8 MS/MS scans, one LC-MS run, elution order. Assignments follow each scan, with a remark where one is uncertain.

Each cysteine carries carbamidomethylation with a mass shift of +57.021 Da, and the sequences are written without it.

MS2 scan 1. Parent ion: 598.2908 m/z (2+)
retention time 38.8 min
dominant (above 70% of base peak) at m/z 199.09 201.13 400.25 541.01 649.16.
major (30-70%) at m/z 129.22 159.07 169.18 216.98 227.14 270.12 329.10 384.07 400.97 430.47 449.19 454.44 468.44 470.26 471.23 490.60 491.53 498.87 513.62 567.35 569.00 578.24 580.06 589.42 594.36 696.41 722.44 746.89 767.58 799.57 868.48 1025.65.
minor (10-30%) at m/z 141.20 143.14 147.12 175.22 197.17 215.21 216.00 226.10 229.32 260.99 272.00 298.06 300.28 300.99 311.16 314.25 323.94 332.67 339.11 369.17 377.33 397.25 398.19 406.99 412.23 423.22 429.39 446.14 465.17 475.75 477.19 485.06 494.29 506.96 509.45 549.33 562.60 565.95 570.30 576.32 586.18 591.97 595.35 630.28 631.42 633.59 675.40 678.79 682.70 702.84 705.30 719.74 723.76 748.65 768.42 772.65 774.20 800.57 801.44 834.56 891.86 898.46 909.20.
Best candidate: unidentified

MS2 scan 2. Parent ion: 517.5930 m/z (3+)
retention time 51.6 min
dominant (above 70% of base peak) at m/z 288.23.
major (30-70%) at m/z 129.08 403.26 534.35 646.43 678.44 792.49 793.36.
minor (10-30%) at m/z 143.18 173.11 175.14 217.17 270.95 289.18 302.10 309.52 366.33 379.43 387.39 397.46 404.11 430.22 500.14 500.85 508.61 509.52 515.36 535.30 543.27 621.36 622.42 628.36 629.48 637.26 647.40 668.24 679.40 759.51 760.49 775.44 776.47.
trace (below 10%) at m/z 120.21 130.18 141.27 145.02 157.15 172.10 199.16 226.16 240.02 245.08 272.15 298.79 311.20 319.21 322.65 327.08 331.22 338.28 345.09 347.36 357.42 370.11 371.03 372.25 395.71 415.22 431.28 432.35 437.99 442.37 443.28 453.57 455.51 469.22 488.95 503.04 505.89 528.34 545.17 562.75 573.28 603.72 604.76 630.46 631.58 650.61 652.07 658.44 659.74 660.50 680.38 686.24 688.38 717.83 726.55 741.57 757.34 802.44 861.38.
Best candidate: not identified

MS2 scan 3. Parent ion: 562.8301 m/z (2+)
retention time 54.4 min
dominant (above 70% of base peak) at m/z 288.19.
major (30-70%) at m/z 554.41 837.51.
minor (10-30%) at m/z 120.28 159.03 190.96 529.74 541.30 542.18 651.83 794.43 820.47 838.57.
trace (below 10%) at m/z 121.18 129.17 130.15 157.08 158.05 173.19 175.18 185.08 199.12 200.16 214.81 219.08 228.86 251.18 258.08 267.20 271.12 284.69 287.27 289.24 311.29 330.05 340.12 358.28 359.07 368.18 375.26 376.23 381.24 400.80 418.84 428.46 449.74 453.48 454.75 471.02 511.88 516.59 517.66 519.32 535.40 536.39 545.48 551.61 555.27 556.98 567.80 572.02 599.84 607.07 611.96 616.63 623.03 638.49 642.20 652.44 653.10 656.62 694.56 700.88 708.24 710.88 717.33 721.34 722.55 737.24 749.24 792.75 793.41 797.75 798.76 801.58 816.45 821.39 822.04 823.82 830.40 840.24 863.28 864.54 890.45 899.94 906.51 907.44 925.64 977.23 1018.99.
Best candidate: none found

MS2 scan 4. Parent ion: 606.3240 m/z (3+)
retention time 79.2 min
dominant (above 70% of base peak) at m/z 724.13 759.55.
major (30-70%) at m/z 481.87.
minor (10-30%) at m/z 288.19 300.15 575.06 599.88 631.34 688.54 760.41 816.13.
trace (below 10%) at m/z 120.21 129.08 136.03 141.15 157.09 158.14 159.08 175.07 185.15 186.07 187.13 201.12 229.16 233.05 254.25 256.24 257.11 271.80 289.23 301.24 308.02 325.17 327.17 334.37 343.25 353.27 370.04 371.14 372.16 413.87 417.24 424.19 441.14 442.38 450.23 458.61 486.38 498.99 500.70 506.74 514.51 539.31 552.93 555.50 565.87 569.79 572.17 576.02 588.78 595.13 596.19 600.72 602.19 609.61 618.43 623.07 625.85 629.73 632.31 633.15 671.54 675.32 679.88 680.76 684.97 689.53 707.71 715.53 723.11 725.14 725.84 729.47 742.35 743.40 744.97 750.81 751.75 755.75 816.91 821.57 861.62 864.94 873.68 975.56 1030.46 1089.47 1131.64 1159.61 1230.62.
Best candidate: LADAADALAIAITHASHR (prob. 75%)
Matched peaks:
y(1) +R: 175.07
y(12) 2+: 631.34
y(13) 2+ +D: 688.54
y(14) 2+ +A: 724.13
y(15) 2+ +A: 759.55
b(2) +LA: 185.15
b(3) +D: 300.15
b(4) +A: 371.14
b(12) 2+: 555.50
b(4)-H2O: 353.27
b(4) isotope: 372.16

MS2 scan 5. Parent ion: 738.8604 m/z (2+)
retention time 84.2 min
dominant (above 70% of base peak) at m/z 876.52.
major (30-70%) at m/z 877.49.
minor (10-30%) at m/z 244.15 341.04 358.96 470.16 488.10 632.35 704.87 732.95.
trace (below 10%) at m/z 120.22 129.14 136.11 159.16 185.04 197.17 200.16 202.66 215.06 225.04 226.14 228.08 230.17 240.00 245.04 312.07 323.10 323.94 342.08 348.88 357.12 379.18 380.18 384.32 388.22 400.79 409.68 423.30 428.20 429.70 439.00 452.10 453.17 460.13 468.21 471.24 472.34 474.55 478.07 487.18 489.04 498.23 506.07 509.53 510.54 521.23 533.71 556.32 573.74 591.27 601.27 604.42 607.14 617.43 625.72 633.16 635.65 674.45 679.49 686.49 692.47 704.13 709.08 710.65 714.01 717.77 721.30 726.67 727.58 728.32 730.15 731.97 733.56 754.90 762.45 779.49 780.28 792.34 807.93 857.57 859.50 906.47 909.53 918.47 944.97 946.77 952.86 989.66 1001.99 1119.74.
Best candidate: EDNEIPFPFNVR (prob. 95%)
Order not shown by the fragments: E1-N3, P6-F7, P8-F9, N10-R12
Matched peaks:
y(3) +NVR: 388.22
y(5) +PF: 632.35
y(7) +PF: 876.52
b(3) +EDN: 358.96
b(4) +E: 488.10
b(5) +I: 601.27
b(3)-H2O: 341.04
b(4)-H2O: 470.16
a(4): 460.13
b(4) isotope: 489.04
y(5) isotope: 633.16
y(7) isotope: 877.49

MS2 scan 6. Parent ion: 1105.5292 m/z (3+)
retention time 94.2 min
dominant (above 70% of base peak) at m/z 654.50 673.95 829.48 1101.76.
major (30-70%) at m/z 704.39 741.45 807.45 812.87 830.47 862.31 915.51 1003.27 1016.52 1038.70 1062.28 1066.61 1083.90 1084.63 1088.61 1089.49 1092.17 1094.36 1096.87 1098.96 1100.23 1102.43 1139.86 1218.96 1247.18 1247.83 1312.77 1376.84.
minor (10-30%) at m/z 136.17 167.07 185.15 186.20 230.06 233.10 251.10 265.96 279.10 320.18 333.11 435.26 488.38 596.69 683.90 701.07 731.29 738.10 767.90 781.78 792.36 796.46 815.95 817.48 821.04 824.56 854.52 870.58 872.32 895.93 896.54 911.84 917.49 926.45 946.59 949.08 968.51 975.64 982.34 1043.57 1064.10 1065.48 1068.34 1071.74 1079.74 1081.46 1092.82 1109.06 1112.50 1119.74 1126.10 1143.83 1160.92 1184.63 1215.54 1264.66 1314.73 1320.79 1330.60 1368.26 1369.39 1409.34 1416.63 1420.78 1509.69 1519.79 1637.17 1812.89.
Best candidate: unknown

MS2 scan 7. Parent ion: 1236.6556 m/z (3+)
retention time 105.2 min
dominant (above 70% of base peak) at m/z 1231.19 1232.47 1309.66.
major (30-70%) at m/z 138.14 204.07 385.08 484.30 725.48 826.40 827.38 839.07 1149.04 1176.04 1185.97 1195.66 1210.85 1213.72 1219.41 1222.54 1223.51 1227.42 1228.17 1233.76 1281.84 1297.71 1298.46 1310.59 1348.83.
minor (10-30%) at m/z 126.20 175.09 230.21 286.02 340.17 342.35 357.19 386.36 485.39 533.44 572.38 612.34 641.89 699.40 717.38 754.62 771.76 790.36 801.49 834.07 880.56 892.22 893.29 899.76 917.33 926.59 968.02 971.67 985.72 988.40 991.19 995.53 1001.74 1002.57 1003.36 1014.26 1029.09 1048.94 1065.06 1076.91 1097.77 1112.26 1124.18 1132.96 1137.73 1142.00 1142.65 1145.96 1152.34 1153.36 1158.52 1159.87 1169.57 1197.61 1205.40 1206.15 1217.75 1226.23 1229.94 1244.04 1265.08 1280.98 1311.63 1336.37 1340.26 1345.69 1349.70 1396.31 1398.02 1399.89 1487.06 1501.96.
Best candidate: unknown

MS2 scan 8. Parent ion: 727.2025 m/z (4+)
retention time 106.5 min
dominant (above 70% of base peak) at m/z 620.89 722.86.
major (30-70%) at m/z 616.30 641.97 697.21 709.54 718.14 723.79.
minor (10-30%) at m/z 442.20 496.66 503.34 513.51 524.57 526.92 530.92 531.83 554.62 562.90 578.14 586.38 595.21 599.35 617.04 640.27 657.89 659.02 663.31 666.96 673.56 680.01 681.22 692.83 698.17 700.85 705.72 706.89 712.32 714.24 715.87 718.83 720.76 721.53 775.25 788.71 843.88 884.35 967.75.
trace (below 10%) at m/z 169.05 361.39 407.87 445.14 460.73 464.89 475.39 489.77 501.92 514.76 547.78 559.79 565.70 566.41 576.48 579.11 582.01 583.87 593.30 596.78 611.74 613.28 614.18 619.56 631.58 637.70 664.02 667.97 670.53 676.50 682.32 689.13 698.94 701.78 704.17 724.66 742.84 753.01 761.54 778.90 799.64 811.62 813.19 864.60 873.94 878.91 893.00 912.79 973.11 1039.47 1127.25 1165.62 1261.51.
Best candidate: no reliable match

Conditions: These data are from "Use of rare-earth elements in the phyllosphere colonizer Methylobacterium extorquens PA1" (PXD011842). Species of origin: Methylorubrum extorquens PA1. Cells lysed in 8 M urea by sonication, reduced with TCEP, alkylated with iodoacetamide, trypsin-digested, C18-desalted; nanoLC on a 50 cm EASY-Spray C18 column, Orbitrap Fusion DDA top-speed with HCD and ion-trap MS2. Experimental condition: strain: PA1; material: bacterial cells; setting: in planta (Arabidopsis thaliana phyllosphere). Proteolysis: trypsin. Spectra were acquired by HCD fragmentation; the instrument was Orbitrap Fusion. Fragment m/z values are accurate only to about 0.5.